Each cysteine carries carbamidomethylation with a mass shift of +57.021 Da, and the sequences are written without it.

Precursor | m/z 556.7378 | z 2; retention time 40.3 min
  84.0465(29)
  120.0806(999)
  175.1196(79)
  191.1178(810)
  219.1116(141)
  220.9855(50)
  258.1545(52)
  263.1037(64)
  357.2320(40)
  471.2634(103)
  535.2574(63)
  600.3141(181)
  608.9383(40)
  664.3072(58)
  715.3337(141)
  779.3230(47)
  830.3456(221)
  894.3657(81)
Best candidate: AFDDENVM(+15.99)R
Confidence: 99%
Modified residues: oxidation on M8
Molecular formula: C45H69N13O18S
Precursor mass error: +0.6 ppm
Measured neutral mass: 1111.461 Da
Order not fixed by the main ion series: A1-F2, N6-M8
Explained peaks: immonium F at 120.0806 | y1 at 175.1196 | a2 at 191.1178 | b2 at 219.1116 | y2-CH4SO at 258.1545 | int. FD at 263.1037 | y4-CH4SO at 471.2634 | y4 at 535.2574 | y5 at 664.3072 | y6-CH4SO at 715.3337 | y6 at 779.3230 | y7 at 894.3657

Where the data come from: Species listed for the study: Streptococcus pneumoniae TIGR4 and Streptococcus pneumoniae D39. Experimental condition: strain: D39; genotype: wild type; material: cell lysate; extract: size-exclusion fractions 4-5, >10 kDa, SDS-PAGE band. Digestion protease: trypsin. Spectrometer: Q Exactive HF.